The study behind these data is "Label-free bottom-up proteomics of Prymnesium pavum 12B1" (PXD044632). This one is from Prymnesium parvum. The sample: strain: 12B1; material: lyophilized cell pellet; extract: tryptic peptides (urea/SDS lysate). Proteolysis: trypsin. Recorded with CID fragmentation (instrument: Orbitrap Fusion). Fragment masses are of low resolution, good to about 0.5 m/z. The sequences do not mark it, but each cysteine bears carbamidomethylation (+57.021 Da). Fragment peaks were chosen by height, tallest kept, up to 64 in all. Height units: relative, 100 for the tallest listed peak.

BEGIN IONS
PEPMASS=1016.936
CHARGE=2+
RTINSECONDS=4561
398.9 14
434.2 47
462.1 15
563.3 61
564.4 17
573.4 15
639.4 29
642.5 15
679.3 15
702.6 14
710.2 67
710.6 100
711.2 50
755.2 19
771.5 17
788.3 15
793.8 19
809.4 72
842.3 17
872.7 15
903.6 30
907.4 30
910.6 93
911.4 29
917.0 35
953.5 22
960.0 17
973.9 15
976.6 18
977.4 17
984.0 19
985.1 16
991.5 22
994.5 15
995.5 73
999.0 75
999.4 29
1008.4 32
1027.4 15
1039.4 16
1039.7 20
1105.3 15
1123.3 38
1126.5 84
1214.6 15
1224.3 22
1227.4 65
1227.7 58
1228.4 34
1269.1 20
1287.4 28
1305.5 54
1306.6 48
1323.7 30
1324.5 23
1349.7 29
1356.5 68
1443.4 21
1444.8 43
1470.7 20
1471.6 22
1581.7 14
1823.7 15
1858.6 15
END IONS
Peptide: SDSATQSETSETVFEQMR
Match confidence: 0.99
Elemental formula: C81H129N23O36S
Share of listed intensity explained: 54%
Cleavages seen: 13 of 17
Source protein: Uncharacterized protein (AB1Y20_001093, A0AB34JCY3)
Location: 1231-1248
Protein's organism: Prymnesium parvum
Observed mass: 2031.857 Da
Order not shown by the fragments: D2-S3, A4-T5, Q6-S7, Q16-M17
Peak labels: y5 (710.6), y7 (910.6), y9 (1126.5), y6 (809.4), y11 (1356.5), y10 (1227.4), y4 (563.3), b13-H2O (1305.5), b13-H2O+i (1306.6), y3 (434.2), b11 (1123.3), precursor-H2O(2+) (1008.4), b9 (907.4), b13 (1323.7), y7+i (911.4), b13+i (1324.5), b12 (1224.3), b14+i (1471.6), b14 (1470.7), y8 (1039.7), y4+i (564.4), y17(2+) (973.9), y11(2+) (679.3), y15(2+) (872.7), b8-H2O (788.3), b5 (462.1), b6-NH3 (573.4), b10 (994.5), b17 (1858.6), b15-H2O (1581.7)